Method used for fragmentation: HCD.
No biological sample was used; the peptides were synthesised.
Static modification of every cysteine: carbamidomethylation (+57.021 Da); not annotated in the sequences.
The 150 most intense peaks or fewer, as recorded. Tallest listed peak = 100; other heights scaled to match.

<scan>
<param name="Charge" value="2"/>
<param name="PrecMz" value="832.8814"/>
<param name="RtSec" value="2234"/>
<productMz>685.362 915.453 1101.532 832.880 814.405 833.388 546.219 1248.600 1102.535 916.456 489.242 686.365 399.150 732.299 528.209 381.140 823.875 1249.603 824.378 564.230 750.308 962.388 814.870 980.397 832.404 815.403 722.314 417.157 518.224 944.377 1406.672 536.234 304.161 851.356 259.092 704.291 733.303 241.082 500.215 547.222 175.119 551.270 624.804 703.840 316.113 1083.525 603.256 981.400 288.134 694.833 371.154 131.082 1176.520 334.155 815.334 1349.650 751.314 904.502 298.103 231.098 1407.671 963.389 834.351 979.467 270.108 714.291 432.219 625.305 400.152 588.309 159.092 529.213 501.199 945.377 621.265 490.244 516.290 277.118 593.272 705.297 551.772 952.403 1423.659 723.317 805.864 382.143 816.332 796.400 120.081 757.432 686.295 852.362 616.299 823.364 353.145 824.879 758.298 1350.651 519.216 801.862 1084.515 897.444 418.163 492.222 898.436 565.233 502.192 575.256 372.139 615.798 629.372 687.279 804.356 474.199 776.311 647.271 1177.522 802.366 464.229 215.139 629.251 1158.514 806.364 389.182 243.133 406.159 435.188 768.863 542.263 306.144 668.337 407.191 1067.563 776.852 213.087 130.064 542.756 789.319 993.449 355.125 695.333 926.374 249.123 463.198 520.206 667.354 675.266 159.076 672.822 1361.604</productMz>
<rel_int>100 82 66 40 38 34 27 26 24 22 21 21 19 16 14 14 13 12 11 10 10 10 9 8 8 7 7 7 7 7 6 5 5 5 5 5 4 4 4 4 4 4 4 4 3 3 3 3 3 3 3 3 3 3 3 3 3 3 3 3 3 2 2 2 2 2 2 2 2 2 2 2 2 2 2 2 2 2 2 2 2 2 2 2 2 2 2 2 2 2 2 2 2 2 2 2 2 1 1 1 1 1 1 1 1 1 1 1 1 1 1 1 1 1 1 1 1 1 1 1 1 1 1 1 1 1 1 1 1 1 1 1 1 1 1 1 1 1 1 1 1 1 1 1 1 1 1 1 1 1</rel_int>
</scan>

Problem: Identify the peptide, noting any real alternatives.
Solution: EEGTFWTEPVGQER - 99%

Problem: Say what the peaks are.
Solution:
y1	175.119
y2	304.161
y3	432.219
y4	489.242
y5	588.309
y6	685.362
y7	814.405
y8	915.453
y9	1101.532
y9(2+)	551.270
y10	1248.600
y10(2+)	624.804
y11	1349.650
y12	1406.672
y12(2+)	703.840
b2	259.092
b3	316.113
b4	417.157
b5	564.230
b6	750.308
b7	851.356
b8	980.397
b10	1176.520
b12	1361.604
y6-H2O	667.354
y6-NH3	668.337
y7-H2O	796.400
y8-H2O	897.444
y9-H2O	1083.525
y9-H2O(2+)	542.263
y9-NH3(2+)	542.756
y10-H2O(2+)	615.798
y12-H2O(2+)	694.833
b2-H2O	241.082
b3-H2O	298.103
b4-H2O	399.150
b5-H2O	546.219
b6-H2O	732.299
b8-H2O	962.388
b10-H2O	1158.514
a2	231.098
a5	536.234
a6	722.314
a7	823.364
a8	952.403
precursor-H2O(2+)	823.875
precursor(2+)	832.880
internal GT-CO	131.082
internal GT	159.076
internal TF	249.123
internal WT	288.134
internal GTF	306.144
internal FW	334.155
internal EGTF	435.188
internal GTFW	492.222
imm F	120.081
imm W	159.092
b4-H2O isotope	400.152
b4 isotope	418.163
y4 isotope	490.244
b5-H2O isotope	547.222
y9(2+) isotope	551.772
b5 isotope	565.233
y10-H2O(2+) isotope	616.299
y10(2+) isotope	625.305
y6 isotope	686.365
y12-H2O(2+) isotope	695.333
a6 isotope	723.317
b6-H2O isotope	733.303
b6 isotope	751.314
y7 isotope	815.403
precursor-H2O(2+) isotope	824.378
precursor-H2O(2+) 2nd isotope	824.879
precursor(2+) isotope	833.388
b7 isotope	852.362
y8 isotope	916.456
b8-H2O isotope	963.389
b8 isotope	981.400
y9 isotope	1102.535
b10 isotope	1177.522
y10 isotope	1249.603
y11 isotope	1350.651
y12 isotope	1407.671